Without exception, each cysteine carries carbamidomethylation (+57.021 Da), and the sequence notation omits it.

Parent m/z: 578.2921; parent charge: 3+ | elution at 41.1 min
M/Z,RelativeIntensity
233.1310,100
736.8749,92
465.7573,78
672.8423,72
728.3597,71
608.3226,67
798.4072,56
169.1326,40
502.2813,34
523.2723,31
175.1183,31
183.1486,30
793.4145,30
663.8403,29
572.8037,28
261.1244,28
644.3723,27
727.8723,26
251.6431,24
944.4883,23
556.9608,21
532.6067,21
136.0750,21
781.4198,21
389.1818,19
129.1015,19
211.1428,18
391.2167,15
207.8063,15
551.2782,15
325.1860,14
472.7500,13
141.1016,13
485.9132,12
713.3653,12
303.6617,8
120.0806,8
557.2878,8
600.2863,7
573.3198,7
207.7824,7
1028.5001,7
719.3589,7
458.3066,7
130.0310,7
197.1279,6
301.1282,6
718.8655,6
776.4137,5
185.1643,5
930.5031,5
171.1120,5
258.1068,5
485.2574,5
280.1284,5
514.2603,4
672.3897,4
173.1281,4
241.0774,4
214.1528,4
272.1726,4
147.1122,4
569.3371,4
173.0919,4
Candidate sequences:
  M[+15.9949]LQEAVDSLLDNGRR | 99%
Modifications: oxidation on M1
Precursor mass error: -1.7 ppm
Share of listed intensity explained: 64%
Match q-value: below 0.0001
Residues the ladder does not order: S8-D11, N12-R14
Assigned peaks: 233.13: a_2+, 736.87: y_13++, 465.76: y_8++, 672.84: y_12++, 728.36: y_13-NH3++, 608.32: y_11++, 502.28: y_4+, 523.27: y_9++, 175.12: y_1+, 793.41: y_14++, 663.84: y_12-H2O++, 572.80: y_10++, 261.12: b_2+, 727.87: y_13-H2O++, 251.64: y_4++, 556.96: parent-CH4SO+++, 389.18: b_3+, 325.19: b_3-CH4SO+, 713.37: y_6-NH3+, 600.29: y_5-NH3+, 1028.50: y_9-NH3+, 197.13: b_2-CH4SO+, 930.50: y_8+, 171.11: internal AV, 258.11: internal QE, 485.26: y_4-NH3+, 514.26: y_9-H2O++

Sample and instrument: The sample derives from Burkholderia sp. H5.7(2011). Sample conditions: strain: SRS-46; genome: SAMN08567954; material: cells; treatment: uranyl nitrate; dose: 1000 µM uranium; time: 1 day; medium: 4 M medium with 0.04% yeast extract. The sample was digested using trypsin. The instrument was Q Exactive.